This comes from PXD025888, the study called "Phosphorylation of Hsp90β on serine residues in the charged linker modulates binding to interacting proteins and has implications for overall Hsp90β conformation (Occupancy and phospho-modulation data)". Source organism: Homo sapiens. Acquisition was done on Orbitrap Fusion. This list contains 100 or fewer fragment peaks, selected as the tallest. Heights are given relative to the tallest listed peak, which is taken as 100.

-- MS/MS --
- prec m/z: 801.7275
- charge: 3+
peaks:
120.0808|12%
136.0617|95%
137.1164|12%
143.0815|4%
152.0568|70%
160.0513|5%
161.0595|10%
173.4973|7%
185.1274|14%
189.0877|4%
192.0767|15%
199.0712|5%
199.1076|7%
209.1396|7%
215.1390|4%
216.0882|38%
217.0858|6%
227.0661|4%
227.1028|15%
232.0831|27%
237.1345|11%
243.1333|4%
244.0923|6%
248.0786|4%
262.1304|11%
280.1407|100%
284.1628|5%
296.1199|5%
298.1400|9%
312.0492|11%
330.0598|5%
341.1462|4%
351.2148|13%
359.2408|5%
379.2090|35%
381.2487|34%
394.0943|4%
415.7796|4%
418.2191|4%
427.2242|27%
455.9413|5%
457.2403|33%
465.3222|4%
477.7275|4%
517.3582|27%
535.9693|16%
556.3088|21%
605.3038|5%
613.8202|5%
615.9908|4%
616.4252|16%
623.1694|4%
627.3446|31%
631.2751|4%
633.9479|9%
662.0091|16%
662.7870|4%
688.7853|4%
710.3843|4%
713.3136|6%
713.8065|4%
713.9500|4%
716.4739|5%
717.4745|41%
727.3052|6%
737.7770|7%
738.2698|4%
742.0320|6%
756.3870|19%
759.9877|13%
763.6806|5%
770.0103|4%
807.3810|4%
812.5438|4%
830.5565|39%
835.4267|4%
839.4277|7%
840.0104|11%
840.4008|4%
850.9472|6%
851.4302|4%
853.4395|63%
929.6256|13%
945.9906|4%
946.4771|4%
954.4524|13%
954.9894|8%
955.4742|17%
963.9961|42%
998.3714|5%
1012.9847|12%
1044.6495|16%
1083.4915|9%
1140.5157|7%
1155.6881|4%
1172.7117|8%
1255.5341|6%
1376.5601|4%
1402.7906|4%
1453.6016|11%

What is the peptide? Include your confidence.
AAHVPENS[Phospho]DTEQDVLTVK[Label:13C(6)15N(2)]PVR[Label:13C(6)15N(4)]
Certainty: 85%
Close rivals: AAHVPENSDT[Phospho]EQDVLTVK[Label:13C(6)15N(2)]PVR[Label:13C(6)15N(4)] (10%)
The site of the modification is ambiguous.

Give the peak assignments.
185.1274 = y1, 381.2487 = y3, 517.3582 = y4, 616.4252 = y5, 717.4745 = y6, 359.2408 = y6++, 830.5565 = y7, 415.7796 = y7++, 929.6256 = y8, 1044.6495 = y9, 1172.7117 = y10, 1402.7906 = y12, 1012.9847 = y17++, 143.0815 = b2, 280.1407 = b3, 379.2090 = b4, 605.3038 = b6, 737.7770 = b13++, 812.5438 = y7-H2O, 1155.6881 = y10-NH3, 850.9472 = y15-H3PO4++, 963.9961 = y17-H3PO4++, 262.1304 = b3-H2O, 631.2751 = b12-H3PO4++, 1376.5601 = b13-H3PO4, 688.7853 = b13-H3PO4++, 351.2148 = a4, 341.1462 = int(PEN), 623.1694 = int(PENS[Phospho]D), 738.2698 = b13++ M+1